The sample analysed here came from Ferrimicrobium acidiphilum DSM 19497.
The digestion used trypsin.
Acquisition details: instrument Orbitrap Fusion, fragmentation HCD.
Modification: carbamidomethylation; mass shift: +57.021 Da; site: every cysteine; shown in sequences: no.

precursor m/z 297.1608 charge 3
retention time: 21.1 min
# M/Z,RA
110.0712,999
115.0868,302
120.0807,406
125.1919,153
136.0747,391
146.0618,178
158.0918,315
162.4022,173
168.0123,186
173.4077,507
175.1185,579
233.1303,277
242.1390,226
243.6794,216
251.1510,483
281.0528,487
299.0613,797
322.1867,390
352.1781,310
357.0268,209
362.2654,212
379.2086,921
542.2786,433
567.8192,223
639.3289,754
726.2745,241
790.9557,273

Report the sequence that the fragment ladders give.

The precursor's neutral mass is 888.461 Da, given m/z 297.1608 and charge 3+.

y series | from C-terminus | start H2O + H+ (19.018):
y1 175.1185: +156.1007 = R
y2 322.1867: +147.0682 = F
y3 379.2086: +57.0219 = G
y4 542.2786: +163.0700 = Y
y5 639.3289: +97.0503 = P
What remains between the final y ion and the whole peptide (MH+)? 250.14 = tentatively H + L/I, order unknown

Combined: (250.14 Da)PYGFR. These steps give only the mass of each gap.

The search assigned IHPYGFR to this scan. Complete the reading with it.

IH accounts for the 250.14 gap (calc. 250.143).
Peptide mass: 888.461 Da (calculated).

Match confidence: confident, 99%
Fragment ions:
m/z 110.0712: imm(H)
m/z 379.2086: y3
m/z 639.3289: y5
m/z 175.1185: y1
m/z 251.1510: b2
m/z 542.2786: y4
m/z 120.0807: imm(F)
m/z 136.0747: imm(Y)
m/z 322.1867: y2
m/z 158.0918: y1-NH3